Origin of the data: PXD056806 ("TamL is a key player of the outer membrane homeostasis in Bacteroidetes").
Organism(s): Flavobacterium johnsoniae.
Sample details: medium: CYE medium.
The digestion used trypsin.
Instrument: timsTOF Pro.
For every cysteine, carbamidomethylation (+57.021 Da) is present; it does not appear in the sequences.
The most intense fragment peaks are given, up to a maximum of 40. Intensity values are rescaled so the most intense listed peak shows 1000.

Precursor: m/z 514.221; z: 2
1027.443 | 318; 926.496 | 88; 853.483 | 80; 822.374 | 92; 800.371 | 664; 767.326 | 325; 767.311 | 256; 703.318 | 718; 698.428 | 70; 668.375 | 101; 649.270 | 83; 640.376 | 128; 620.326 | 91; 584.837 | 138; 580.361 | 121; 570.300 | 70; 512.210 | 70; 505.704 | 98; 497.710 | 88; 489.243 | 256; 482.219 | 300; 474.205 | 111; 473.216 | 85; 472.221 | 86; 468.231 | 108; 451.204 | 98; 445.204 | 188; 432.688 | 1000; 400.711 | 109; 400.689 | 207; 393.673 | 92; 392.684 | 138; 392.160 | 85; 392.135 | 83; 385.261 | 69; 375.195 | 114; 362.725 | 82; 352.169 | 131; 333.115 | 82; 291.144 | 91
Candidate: YPMM(ox)NAER (prob. 70%) or YPM(ox)MNAER (prob. 30%)
Localization is not certain.
Species: Flavobacterium johnsoniae | Measured neutral mass: 1026.427 Da
Peak assignments (best match): 375.20 y(3); 392.16 b(3); 400.69 y(7)-CH4SO²⁺; 432.69 y(7)²⁺; 482.22 precursor-CH4SO²⁺; 505.70 precursor-NH3²⁺; 703.32 y(6)-CH4SO; 767.31 y(6)